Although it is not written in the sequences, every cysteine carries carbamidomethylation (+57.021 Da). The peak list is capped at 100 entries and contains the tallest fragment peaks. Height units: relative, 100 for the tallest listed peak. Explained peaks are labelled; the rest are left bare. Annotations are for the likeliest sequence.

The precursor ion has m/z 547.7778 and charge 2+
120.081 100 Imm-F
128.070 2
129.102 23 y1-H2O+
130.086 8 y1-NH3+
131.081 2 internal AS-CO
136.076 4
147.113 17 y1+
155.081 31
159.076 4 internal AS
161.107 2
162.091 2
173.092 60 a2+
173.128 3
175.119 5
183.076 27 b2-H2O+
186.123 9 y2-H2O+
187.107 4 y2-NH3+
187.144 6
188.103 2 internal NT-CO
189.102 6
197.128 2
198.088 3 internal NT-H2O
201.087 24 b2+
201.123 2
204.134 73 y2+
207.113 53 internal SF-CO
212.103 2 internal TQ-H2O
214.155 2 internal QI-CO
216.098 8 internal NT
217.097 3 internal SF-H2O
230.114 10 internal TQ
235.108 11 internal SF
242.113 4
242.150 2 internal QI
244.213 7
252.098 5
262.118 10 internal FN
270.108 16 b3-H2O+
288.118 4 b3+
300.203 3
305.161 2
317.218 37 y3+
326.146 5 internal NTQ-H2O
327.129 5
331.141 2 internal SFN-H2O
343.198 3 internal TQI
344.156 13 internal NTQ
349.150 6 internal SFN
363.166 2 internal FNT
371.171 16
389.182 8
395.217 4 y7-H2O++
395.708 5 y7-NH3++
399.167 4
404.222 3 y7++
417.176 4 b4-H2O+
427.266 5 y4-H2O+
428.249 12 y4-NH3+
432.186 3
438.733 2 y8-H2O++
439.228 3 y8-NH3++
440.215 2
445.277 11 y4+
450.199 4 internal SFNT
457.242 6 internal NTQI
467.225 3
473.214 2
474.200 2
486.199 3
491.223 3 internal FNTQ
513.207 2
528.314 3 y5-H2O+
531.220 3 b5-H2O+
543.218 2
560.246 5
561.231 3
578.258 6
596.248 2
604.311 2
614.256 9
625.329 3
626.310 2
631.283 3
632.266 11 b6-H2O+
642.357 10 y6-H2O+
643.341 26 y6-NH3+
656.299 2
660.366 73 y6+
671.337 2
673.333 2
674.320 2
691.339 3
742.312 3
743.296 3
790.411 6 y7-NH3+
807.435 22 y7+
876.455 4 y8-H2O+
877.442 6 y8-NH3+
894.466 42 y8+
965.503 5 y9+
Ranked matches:
  EASFNTQIGK (confidence 99%)
PTMs: none; Chemical formula: C47H75N13O17; Precursor mass error: +0.6 ppm; Explained intensity: 81%; Measured neutral mass: 1093.541 Da; Order taken from the database: N5-T6

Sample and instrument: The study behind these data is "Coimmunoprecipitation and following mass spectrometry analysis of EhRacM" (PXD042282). Sample organism: Entamoeba histolytica HM-1:IMSS. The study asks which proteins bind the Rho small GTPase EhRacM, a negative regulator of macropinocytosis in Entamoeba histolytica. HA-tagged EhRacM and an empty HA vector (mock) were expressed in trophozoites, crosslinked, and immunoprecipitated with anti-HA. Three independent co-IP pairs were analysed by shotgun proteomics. Experimental condition: strain: HM-1:IMSS; material: trophozoites; genotype: empty vector (pEhEx-HA mock); treatment: DSP crosslinking; medium: BIS medium; extract: anti-HA co-immunoprecipitation eluate. The protease here was trypsin. Note that the instrument was Orbitrap Fusion Lumos.